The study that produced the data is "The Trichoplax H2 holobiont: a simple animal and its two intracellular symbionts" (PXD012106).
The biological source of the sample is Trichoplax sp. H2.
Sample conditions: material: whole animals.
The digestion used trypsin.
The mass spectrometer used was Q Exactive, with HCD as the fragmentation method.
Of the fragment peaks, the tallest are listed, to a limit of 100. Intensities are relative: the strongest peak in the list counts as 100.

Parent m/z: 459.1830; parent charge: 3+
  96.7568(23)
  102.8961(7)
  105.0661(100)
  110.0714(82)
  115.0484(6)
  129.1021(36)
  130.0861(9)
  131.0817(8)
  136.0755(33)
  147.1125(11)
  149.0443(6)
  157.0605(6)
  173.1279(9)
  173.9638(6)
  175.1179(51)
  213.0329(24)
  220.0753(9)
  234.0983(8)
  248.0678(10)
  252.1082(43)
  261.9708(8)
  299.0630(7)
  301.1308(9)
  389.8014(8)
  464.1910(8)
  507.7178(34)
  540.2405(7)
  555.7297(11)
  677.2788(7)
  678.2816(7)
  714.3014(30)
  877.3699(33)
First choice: SC[Carbamidomethyl]GGHYSSSYDR (confidence 0.99)
Modifications: carbamidomethylation on C2
Molecular formula: C55H78N18O22S
Calculated monoisotopic mass: 1374.5259 Da
Mass error: +0.9 ppm
Intensity explained: 55%
Source protein: Ion transport domain-containing protein (TRIADDRAFT_53145, B3RNF3)
Order not fixed by the main ion series: S1-C2, S9-D11
Ion assignments: 110.0714: immonium H; 115.0484: int. GG; 136.0755: immonium Y; 175.1179: y1; 220.0753: a2; 248.0678: b2; 252.1082: int. GGH; 301.1308: int. HY; 507.7178: y8^2; 540.2405: y4; 555.7297: y10-H2O^2; 714.3014: y6; 877.3699: y7